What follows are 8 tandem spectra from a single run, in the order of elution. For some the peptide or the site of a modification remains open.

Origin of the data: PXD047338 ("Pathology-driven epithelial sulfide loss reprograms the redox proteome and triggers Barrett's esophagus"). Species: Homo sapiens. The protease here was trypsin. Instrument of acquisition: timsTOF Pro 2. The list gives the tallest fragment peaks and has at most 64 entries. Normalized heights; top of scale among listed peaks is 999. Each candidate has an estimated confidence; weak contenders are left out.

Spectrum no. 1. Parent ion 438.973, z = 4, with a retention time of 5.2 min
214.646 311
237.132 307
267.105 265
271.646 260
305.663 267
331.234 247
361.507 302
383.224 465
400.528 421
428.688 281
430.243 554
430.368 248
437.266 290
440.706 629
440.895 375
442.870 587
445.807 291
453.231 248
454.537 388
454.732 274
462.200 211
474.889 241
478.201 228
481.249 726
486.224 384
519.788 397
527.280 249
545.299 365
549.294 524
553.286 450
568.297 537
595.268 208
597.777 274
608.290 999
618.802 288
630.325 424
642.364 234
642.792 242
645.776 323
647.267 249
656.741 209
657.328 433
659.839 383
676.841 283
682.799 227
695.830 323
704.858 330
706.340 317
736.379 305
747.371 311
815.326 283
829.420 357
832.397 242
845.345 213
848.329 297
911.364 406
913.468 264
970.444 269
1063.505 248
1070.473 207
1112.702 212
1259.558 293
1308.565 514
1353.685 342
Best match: not identified

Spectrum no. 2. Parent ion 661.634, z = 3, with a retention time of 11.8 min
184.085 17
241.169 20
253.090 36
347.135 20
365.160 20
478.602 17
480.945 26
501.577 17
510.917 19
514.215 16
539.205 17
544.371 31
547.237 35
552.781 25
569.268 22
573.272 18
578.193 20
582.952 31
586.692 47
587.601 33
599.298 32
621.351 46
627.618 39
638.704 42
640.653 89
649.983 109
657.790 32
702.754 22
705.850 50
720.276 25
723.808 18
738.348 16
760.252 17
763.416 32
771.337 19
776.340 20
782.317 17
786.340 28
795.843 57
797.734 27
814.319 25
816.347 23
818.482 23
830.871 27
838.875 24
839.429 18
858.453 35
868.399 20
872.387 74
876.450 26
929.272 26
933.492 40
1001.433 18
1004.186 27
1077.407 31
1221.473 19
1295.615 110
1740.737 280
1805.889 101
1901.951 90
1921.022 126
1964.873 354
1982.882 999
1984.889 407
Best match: NKSNEDQSM[+15.9949]GNW[+31.9898]QIKR, 0.40
Identified fragments:
184.085 17 unknown
241.169 20 unknown
253.090 36 unknown
347.135 20 unknown
365.160 20 unknown
478.602 17 unknown
480.945 26 unknown
501.577 17 unknown
510.917 19 unknown
514.215 16 unknown
539.205 17 unknown
544.371 31 unknown
547.237 35 unknown
552.781 25 unknown
569.268 22 unknown
573.272 18 b5
578.193 20 unknown
582.952 31 unknown
586.692 47 unknown
587.601 33 unknown
599.298 32 unknown
621.351 46 unknown
627.618 39 unknown
638.704 42 unknown
640.653 89 unknown
649.983 109 unknown
657.790 32 unknown
702.754 22 unknown
705.850 50 unknown
720.276 25 b12^2
723.808 18 unknown
738.348 16 unknown
760.252 17 unknown
763.416 32 unknown
771.337 19 unknown
776.340 20 unknown
782.317 17 unknown
786.340 28 unknown
795.843 57 unknown
797.734 27 unknown
814.319 25 unknown
816.347 23 b7
818.482 23 unknown
830.871 27 unknown
838.875 24 unknown
839.429 18 unknown
858.453 35 unknown
868.399 20 unknown
872.387 74 unknown
876.450 26 unknown
929.272 26 unknown
933.492 40 y7
1001.433 18 unknown
1004.186 27 unknown
1077.407 31 unknown
1221.473 19 b11
1295.615 110 y10
1740.737 280 y14
1805.889 101 unknown
1901.951 90 unknown
1921.022 126 unknown
1964.873 354 unknown
1982.882 999 unknown
1984.889 407 unknown

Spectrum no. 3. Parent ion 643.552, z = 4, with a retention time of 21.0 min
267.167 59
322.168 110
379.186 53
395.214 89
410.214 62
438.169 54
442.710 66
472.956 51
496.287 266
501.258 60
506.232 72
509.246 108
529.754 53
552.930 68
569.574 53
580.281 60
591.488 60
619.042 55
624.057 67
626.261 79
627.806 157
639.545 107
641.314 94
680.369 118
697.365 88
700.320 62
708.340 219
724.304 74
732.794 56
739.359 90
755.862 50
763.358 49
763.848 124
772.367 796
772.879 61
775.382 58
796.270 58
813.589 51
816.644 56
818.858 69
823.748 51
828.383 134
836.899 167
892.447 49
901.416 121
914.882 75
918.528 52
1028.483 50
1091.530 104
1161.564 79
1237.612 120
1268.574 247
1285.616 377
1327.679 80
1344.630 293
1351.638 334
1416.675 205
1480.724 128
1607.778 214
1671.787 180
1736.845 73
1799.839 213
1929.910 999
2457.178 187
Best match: RPLEM[+15.9949]EQQQAYRPEM[+31.9898]KTEMK, 0.20 or RPLEM[+15.9949]EQQQAYRPEMKTEM[+31.9898]K, 0.20
The site of the modification is ambiguous.
Identified fragments, taking the likeliest candidate:
267.167 59 unknown
322.168 110 b5^2
379.186 53 unknown
395.214 89 unknown
410.214 62 unknown
438.169 54 unknown
442.710 66 unknown
472.956 51 unknown
496.287 266 b4
501.258 60 unknown
506.232 72 b8-17^2
509.246 108 unknown
529.754 53 unknown
552.930 68 unknown
569.574 53 unknown
580.281 60 unknown
591.488 60 unknown
619.042 55 unknown
624.057 67 unknown
626.261 79 unknown
627.806 157 unknown
639.545 107 unknown
641.314 94 unknown
680.369 118 unknown
697.365 88 unknown
700.320 62 unknown
708.340 219 y11^2
724.304 74 unknown
732.794 56 unknown
739.359 90 unknown
755.862 50 unknown
763.358 49 y12-18^2
763.848 124 y12-17^2
772.367 796 b6
772.879 61 unknown
775.382 58 unknown
796.270 58 unknown
813.589 51 unknown
816.644 56 unknown
818.858 69 unknown
823.748 51 unknown
828.383 134 unknown
836.899 167 unknown
892.447 49 unknown
901.416 121 unknown
914.882 75 unknown
918.528 52 unknown
1028.483 50 b8
1091.530 104 unknown
1161.564 79 unknown
1237.612 120 unknown
1268.574 247 unknown
1285.616 377 unknown
1327.679 80 unknown
1344.630 293 y10
1351.638 334 unknown
1416.675 205 unknown
1480.724 128 unknown
1607.778 214 unknown
1671.787 180 y13
1736.845 73 unknown
1799.839 213 y14
1929.910 999 unknown
2457.178 187 unknown

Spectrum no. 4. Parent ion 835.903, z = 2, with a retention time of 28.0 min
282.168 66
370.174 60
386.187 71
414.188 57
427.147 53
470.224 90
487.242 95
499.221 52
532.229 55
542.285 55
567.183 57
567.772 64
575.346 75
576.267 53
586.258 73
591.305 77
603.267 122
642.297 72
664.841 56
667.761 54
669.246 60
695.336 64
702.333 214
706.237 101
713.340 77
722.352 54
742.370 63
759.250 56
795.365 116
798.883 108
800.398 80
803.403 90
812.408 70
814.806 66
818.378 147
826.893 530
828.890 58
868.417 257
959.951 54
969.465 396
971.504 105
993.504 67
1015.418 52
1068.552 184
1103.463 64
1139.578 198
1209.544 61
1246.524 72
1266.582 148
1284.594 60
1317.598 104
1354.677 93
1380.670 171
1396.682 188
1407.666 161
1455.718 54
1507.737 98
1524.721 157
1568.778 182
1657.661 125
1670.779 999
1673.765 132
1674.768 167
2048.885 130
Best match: SQTSQAVTGGHTQIQAG, 0.99
PTMs: none
Elemental formula: C67H111N23O27
Taxon: Homo sapiens
Identified fragments:
282.168 66 unknown
370.174 60 unknown
386.187 71 unknown
414.188 57 unknown
427.147 53 unknown
470.224 90 unknown
487.242 95 unknown
499.221 52 unknown
532.229 55 b5
542.285 55 unknown
567.183 57 unknown
567.772 64 unknown
575.346 75 unknown
576.267 53 unknown
586.258 73 b6-17
591.305 77 unknown
603.267 122 b6
642.297 72 b13^2
664.841 56 unknown
667.761 54 unknown
669.246 60 unknown
695.336 64 unknown
702.333 214 b7
706.237 101 unknown
713.340 77 unknown
722.352 54 unknown
742.370 63 unknown
759.250 56 unknown
795.365 116 unknown
798.883 108 unknown
800.398 80 unknown
803.403 90 b8
812.408 70 unknown
814.806 66 unknown
818.378 147 unknown
826.893 530 precursor-18^2
828.890 58 unknown
868.417 257 y9
959.951 54 unknown
969.465 396 y10
971.504 105 unknown
993.504 67 unknown
1015.418 52 unknown
1068.552 184 y11
1103.463 64 unknown
1139.578 198 y12
1209.544 61 unknown
1246.524 72 unknown
1266.582 148 b13-17
1284.594 60 unknown
1317.598 104 unknown
1354.677 93 y14
1380.670 171 unknown
1396.682 188 b14
1407.666 161 unknown
1455.718 54 y15
1507.737 98 b15-17
1524.721 157 b15
1568.778 182 unknown
1657.661 125 unknown
1670.779 999 unknown
1673.765 132 unknown
1674.768 167 unknown
2048.885 130 unknown

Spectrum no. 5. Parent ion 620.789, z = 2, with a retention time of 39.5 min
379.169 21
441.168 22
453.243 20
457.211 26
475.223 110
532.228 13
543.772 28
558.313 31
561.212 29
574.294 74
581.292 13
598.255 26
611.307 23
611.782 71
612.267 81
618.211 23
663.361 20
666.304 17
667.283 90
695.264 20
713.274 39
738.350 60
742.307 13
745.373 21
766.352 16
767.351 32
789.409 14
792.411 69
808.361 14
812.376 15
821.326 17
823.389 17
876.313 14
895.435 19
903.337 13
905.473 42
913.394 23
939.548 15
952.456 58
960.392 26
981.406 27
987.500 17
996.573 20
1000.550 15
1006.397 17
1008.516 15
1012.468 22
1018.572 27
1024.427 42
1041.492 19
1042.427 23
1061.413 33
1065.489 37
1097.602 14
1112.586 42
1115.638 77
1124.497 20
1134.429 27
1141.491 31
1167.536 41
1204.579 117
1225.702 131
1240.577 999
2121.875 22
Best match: VVESLDVGQDR plus an aluminium ion in place of three protons (+23.958 Da), site not determined, 0.90
Taxon: Homo sapiens
Identified fragments:
379.169 21 unknown
441.168 22 unknown
453.243 20 unknown
457.211 26 y4-18
475.223 110 y4
532.228 13 unknown
543.772 28 unknown
558.313 31 unknown
561.212 29 unknown
574.294 74 y5
581.292 13 unknown
598.255 26 unknown
611.307 23 unknown
611.782 71 precursor-18^2
612.267 81 precursor-17^2
618.211 23 unknown
663.361 20 unknown
666.304 17 unknown
667.283 90 b6
695.264 20 y6-18
713.274 39 y6
738.350 60 unknown
742.307 13 unknown
745.373 21 unknown
766.352 16 b7
767.351 32 unknown
789.409 14 unknown
792.411 69 unknown
808.361 14 y7-18
812.376 15 unknown
821.326 17 unknown
823.389 17 b8
876.313 14 unknown
895.435 19 unknown
903.337 13 unknown
905.473 42 unknown
913.394 23 y8
939.548 15 unknown
952.456 58 unknown
960.392 26 unknown
981.406 27 unknown
987.500 17 unknown
996.573 20 unknown
1000.550 15 unknown
1006.397 17 unknown
1008.516 15 unknown
1012.468 22 unknown
1018.572 27 unknown
1024.427 42 y9-18
1041.492 19 unknown
1042.427 23 y9
1061.413 33 unknown
1065.489 37 unknown
1097.602 14 unknown
1112.586 42 unknown
1115.638 77 unknown
1124.497 20 y10-17
1134.429 27 unknown
1141.491 31 y10
1167.536 41 unknown
1204.579 117 unknown
1225.702 131 unknown
1240.577 999 unknown
2121.875 22 unknown

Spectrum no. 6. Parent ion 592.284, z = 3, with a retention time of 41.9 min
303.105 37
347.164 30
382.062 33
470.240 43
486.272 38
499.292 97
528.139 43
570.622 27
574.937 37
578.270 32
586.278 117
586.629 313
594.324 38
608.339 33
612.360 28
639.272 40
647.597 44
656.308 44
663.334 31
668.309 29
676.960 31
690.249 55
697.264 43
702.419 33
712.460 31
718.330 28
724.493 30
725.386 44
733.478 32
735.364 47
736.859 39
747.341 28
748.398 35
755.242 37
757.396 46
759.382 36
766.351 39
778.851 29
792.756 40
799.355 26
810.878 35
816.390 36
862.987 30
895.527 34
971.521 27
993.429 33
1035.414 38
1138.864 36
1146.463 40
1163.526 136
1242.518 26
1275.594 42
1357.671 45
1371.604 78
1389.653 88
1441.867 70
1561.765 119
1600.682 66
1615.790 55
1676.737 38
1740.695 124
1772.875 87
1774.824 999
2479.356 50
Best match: AADKLIQNLDANHDGR plus an aluminium ion in place of three protons (+23.958 Da), site not determined, 0.40
Identified fragments:
303.105 37 unknown
347.164 30 y3
382.062 33 unknown
470.240 43 unknown
486.272 38 unknown
499.292 97 b5
528.139 43 unknown
570.622 27 unknown
574.937 37 unknown
578.270 32 unknown
586.278 117 precursor-18^3
586.629 313 unknown
594.324 38 unknown
608.339 33 unknown
612.360 28 b6
639.272 40 unknown
647.597 44 unknown
656.308 44 unknown
663.334 31 unknown
668.309 29 unknown
676.960 31 unknown
690.249 55 unknown
697.264 43 unknown
702.419 33 unknown
712.460 31 unknown
718.330 28 unknown
724.493 30 unknown
725.386 44 unknown
733.478 32 unknown
735.364 47 unknown
736.859 39 unknown
747.341 28 unknown
748.398 35 unknown
755.242 37 unknown
757.396 46 unknown
759.382 36 y13^2
766.351 39 unknown
778.851 29 unknown
792.756 40 unknown
799.355 26 unknown
810.878 35 unknown
816.390 36 unknown
862.987 30 unknown
895.527 34 unknown
971.521 27 unknown
993.429 33 unknown
1035.414 38 y9
1138.864 36 unknown
1146.463 40 y10-17
1163.526 136 unknown
1242.518 26 unknown
1275.594 42 unknown
1357.671 45 unknown
1371.604 78 unknown
1389.653 88 y12
1441.867 70 unknown
1561.765 119 unknown
1600.682 66 unknown
1615.790 55 unknown
1676.737 38 unknown
1740.695 124 unknown
1772.875 87 unknown
1774.824 999 unknown
2479.356 50 unknown

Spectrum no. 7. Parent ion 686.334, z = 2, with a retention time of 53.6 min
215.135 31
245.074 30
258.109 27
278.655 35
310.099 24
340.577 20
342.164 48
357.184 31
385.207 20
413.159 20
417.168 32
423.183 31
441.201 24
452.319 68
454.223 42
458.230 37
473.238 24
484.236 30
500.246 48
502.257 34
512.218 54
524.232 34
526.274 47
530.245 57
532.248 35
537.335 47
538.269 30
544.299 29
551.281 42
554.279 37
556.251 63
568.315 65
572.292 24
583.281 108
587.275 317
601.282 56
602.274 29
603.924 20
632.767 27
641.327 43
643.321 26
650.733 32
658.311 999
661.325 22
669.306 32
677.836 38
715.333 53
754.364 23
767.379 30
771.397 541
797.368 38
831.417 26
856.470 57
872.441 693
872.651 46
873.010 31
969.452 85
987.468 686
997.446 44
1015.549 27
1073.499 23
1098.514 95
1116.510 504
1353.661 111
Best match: AALEDTLAETE[-18.0106]AR, 0.55 or AALEDTLAET[-18.0106]EAR, 0.30
The site of the modification is ambiguous.
Taxon: Homo sapiens
Identified fragments, taking the likeliest candidate:
215.135 31 unknown
245.074 30 int ED
258.109 27 unknown
278.655 35 unknown
310.099 24 unknown
340.577 20 unknown
342.164 48 unknown
357.184 31 y3
385.207 20 b4
413.159 20 unknown
417.168 32 unknown
423.183 31 unknown
441.201 24 y4-17
452.319 68 unknown
454.223 42 unknown
458.230 37 y4
473.238 24 unknown
484.236 30 unknown
500.246 48 unknown
502.257 34 unknown
512.218 54 unknown
524.232 34 unknown
526.274 47 unknown
530.245 57 unknown
532.248 35 unknown
537.335 47 unknown
538.269 30 unknown
544.299 29 unknown
551.281 42 unknown
554.279 37 unknown
556.251 63 unknown
568.315 65 unknown
572.292 24 unknown
583.281 108 unknown
587.275 317 y5
601.282 56 b6
602.274 29 unknown
603.924 20 unknown
632.767 27 unknown
641.327 43 unknown
643.321 26 unknown
650.733 32 unknown
658.311 999 y6
661.325 22 unknown
669.306 32 unknown
677.836 38 unknown
715.333 53 unknown
754.364 23 y7-17
767.379 30 b8-18
771.397 541 y7
797.368 38 unknown
831.417 26 unknown
856.470 57 unknown
872.441 693 y8
872.651 46 unknown
873.010 31 unknown
969.452 85 y9-18
987.468 686 y9
997.446 44 unknown
1015.549 27 unknown
1073.499 23 unknown
1098.514 95 unknown
1116.510 504 y10
1353.661 111 unknown

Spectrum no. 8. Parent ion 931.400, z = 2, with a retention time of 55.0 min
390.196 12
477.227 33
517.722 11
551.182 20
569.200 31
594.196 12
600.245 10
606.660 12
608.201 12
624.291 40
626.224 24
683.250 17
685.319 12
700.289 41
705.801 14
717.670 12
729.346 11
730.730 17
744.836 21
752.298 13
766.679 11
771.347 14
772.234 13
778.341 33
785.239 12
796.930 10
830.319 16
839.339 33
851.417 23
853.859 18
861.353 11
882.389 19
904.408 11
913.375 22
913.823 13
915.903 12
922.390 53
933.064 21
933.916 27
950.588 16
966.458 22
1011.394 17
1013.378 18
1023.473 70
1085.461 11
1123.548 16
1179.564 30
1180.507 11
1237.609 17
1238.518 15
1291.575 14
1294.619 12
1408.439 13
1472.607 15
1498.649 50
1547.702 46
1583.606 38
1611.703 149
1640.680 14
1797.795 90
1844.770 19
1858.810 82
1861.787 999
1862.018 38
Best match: SYGGGM[+15.9949]GGGVGDGGLFSGGEK, 0.99
PTMs: oxidation on M6
Elemental formula: C77H116N22O30S
Taxon: Homo sapiens
Identified fragments:
390.196 12 y4
477.227 33 y5
517.722 11 unknown
551.182 20 b6-18
569.200 31 b6
594.196 12 unknown
600.245 10 unknown
606.660 12 unknown
608.201 12 unknown
624.291 40 y6
626.224 24 b7
683.250 17 b8
685.319 12 unknown
700.289 41 unknown
705.801 14 unknown
717.670 12 unknown
729.346 11 unknown
730.730 17 unknown
744.836 21 unknown
752.298 13 unknown
766.679 11 unknown
771.347 14 unknown
772.234 13 unknown
778.341 33 unknown
785.239 12 unknown
796.930 10 unknown
830.319 16 unknown
839.339 33 b10
851.417 23 y9
853.859 18 unknown
861.353 11 unknown
882.389 19 unknown
904.408 11 unknown
913.375 22 unknown
913.823 13 unknown
915.903 12 unknown
922.390 53 precursor-18^2
933.064 21 unknown
933.916 27 unknown
950.588 16 unknown
966.458 22 y10
1011.394 17 b12
1013.378 18 unknown
1023.473 70 y11
1085.461 11 unknown
1123.548 16 unknown
1179.564 30 y13
1180.507 11 unknown
1237.609 17 unknown
1238.518 15 b15
1291.575 14 unknown
1294.619 12 unknown
1408.439 13 unknown
1472.607 15 b17
1498.649 50 unknown
1547.702 46 y19-64
1583.606 38 unknown
1611.703 149 y19
1640.680 14 unknown
1797.795 90 unknown
1844.770 19 unknown
1858.810 82 unknown
1861.787 999 unknown
1862.018 38 unknown